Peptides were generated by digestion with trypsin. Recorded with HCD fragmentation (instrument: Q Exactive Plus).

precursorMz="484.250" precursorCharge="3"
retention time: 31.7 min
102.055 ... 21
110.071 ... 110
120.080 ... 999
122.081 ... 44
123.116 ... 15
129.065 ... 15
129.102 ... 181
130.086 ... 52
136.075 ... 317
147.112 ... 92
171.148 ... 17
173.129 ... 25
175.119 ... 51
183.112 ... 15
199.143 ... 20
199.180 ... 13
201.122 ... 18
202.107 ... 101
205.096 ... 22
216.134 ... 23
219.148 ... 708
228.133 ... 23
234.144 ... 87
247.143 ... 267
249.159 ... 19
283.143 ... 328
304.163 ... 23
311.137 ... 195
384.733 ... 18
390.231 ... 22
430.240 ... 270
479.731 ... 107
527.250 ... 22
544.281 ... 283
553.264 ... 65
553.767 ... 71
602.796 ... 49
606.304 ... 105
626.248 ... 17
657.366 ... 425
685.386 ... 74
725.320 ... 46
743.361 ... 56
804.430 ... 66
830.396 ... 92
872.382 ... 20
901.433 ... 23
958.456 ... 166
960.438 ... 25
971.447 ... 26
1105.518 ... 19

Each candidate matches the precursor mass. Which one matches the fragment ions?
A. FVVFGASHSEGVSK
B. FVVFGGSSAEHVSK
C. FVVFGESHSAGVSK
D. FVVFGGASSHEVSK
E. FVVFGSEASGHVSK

Option: A; peptide: FVVFGASHSEGVSK.

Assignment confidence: almost certain, 99%
Ion assignments:
E immonium: 102.06
H immonium: 110.07
F immonium: 120.08
internal GA: 129.07
y1-H2O: 129.10
y1-NH3: 130.09
y1: 147.11
internal VV-CO: 171.15
internal VV: 199.14
internal FG: 205.10
y2-H2O: 216.13
a2: 219.15
y2: 234.14
b2: 247.14
internal VFG: 304.16
y4: 390.23
y10(2+): 479.73
y11(2+): 553.26
y11(2+) 13C: 553.77
y12(2+): 602.80
y6: 606.30
y7: 743.36
y8: 830.40
y9: 901.43
y10: 958.46
y11: 1105.52